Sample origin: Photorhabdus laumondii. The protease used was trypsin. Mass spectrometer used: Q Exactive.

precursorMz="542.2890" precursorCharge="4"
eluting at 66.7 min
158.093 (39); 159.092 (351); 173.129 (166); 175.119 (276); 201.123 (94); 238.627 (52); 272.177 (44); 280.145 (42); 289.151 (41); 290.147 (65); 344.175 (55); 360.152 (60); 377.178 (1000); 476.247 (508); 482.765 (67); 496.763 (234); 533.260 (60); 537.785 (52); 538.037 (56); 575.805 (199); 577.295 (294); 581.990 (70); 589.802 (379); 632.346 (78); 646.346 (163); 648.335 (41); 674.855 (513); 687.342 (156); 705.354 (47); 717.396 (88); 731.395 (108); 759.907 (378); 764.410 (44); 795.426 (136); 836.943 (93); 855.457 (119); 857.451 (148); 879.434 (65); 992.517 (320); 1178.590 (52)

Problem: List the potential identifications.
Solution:
  LDLDRIEHWIGLGATVSDR - confident, 99%

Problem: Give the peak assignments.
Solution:
158.093: y1-NH3
159.092: immonium W
175.119: y1
201.123: a2
238.627: y4++
280.145: y5-H2O++
289.151: y5++
290.147: y2
344.175: y7-H2O++
360.152: y3-NH3
377.178: y3
476.247: y4
496.763: b8++
537.785: p-H2O++++
538.037: p-NH3++++
577.295: y5
589.802: b9++
646.346: b10++
648.335: y6
674.855: b11++
687.342: y7-H2O
705.354: y7
731.395: b12++
759.907: b13++
795.426: b14++
836.943: b15-H2O++
855.457: b7
857.451: y9-H2O
992.517: b8
1178.590: b9

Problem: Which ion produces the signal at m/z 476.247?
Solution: For m/z 476.247, the assignment is y4: the last 4 residues (VSDR), charge 1+.

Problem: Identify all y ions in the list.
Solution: y1, y2, y3, y4, y5, y6 and y7.

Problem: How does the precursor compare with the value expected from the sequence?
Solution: Calculated m/z 542.2880 implies an error of +1.8 ppm.

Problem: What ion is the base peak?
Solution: That peak, m/z 377.178, is y3: the last 3 residues (SDR), charge 1+.